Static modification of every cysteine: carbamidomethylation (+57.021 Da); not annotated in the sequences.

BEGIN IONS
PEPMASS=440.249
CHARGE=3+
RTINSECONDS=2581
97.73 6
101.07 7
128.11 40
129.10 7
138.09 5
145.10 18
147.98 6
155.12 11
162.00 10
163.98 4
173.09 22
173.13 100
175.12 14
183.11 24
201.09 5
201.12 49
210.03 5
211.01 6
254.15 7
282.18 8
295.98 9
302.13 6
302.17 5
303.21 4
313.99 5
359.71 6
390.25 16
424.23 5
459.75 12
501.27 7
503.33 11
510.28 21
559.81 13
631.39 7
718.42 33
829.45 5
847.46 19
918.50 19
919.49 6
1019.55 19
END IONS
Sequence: VTVTAESQLSKR, 0.99
Mods: none | Bonds covered: 10 of 11 | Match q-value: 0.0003 | Species: Chlamydomonas reinhardtii | Neutral mass: 1317.725 Da | Order taken from the database: V1-T2
Fragment annotation: Imm-Q = 101.07 | internal TA-CO = 145.10 | internal TA = 173.09 | a2 = 173.13 | y1 = 175.12 | b2-H2O = 183.11 | internal AE = 201.09 | b2 = 201.12 | b3-H2O = 282.18 | internal TAE = 302.13 | internal TVT = 302.17 | y2 = 303.21 | y6++ = 359.71 | y3 = 390.25 | y7++ = 424.23 | y8++ = 459.75 | y9-H2O++ = 501.27 | y4 = 503.33 | y9++ = 510.28 | y10++ = 559.81 | y5 = 631.39 | y6 = 718.42 | y7-H2O = 829.45 | y7 = 847.46 | y8 = 918.50 | y9 = 1019.55

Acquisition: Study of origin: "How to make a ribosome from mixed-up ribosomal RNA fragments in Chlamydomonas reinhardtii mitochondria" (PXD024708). Origin (species): Chlamydomonas reinhardtii. The digesting enzyme was trypsin. The instrument was Q Exactive.